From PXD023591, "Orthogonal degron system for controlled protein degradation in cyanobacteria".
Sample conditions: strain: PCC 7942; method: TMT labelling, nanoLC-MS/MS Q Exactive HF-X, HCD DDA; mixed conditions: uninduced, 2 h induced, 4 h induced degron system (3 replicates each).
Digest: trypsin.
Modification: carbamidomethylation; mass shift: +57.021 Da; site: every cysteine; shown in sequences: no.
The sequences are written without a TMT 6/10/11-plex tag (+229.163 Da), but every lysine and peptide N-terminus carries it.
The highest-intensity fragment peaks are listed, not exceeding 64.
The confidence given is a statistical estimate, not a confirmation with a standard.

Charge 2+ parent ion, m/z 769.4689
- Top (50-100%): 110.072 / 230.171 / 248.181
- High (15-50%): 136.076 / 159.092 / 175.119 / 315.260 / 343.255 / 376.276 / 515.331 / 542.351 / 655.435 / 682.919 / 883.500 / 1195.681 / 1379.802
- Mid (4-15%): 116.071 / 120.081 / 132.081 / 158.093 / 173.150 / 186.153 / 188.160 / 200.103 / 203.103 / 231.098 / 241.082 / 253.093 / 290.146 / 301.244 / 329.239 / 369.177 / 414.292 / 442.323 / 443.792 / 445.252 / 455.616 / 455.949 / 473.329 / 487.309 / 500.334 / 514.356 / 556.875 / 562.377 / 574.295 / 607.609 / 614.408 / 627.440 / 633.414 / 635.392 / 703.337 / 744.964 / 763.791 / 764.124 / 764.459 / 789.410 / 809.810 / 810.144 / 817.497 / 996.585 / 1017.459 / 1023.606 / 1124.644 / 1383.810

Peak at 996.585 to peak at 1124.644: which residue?
The peaks are 128.059 apart, matching glutamine (Q) with residue mass 128.059.

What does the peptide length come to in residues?
Number of residues: 13.

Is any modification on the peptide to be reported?
None to report.

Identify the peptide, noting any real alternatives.
IAQIPVGDALVGR (almost certain, 99%)

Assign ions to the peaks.
158.093 (y1-NH3), 175.119 (y1), 230.171 (whole tag), 315.260 (a1), 343.255 (b1), 369.177 (int(PVGD)), 414.292 (b2), 514.356 (a3), 515.331 (y5), 542.351 (b3), 627.440 (a4), 655.435 (b4), 883.500 (y9), 996.585 (y10), 1023.606 (b8), 1124.644 (y11), 1195.681 (y12)